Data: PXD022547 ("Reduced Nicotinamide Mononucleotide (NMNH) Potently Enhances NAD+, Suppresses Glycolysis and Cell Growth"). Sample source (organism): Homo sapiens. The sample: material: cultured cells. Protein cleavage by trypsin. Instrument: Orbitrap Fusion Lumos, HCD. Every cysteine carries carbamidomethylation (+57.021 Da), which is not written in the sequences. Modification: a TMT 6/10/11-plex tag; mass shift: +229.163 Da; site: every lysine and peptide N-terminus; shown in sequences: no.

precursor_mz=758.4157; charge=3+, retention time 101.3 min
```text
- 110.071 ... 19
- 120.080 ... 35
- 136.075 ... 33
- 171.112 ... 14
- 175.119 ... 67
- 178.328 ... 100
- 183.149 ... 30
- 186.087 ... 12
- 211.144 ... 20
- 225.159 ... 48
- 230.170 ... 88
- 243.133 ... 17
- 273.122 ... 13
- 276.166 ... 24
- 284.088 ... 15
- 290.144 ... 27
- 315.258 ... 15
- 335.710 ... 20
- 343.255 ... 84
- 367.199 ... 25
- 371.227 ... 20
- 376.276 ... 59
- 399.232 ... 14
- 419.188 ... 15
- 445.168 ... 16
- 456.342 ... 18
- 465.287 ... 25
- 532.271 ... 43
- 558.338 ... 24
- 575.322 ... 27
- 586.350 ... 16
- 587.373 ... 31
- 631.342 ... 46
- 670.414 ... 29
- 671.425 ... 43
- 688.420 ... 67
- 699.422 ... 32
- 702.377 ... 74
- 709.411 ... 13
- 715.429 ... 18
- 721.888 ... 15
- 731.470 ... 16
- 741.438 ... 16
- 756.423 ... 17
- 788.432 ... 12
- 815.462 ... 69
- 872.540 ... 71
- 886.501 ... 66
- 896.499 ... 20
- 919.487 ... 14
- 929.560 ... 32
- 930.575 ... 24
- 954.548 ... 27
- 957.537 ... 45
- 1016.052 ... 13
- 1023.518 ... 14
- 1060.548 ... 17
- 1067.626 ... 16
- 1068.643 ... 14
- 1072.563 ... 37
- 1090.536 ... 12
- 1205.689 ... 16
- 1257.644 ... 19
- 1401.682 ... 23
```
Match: LPFTALGSGQDAALAVLEDR
Estimated confidence: 99%
Could also be: none in contention
Mods: only the fixed ones; Formula: C98[13C]4H166N25[15N]O32; Precursor mass error: -0.6 ppm; Bond coverage: 16 of 19; Species: Homo sapiens
Peaks accounted for:
120.08 → imm(F)
171.11 → int LG
175.12 → y1+
186.09 → int GQ
230.17 → tag ion
243.13 → int LE
273.12 → y2-NH3+
290.14 → y2+
315.26 → a1+
343.26 → b1+
399.23 → y7-H2O++
419.19 → y3+
532.27 → y4+
587.37 → b3+
631.34 → y5+
670.41 → b4-H2O+
688.42 → b4+
702.38 → y6+
741.44 → b5-H2O+
815.46 → y7+
872.54 → b6+
886.50 → y8+
929.56 → b7+
957.54 → y9+
1072.56 → y10+
1257.64 → y12+
1401.68 → y14+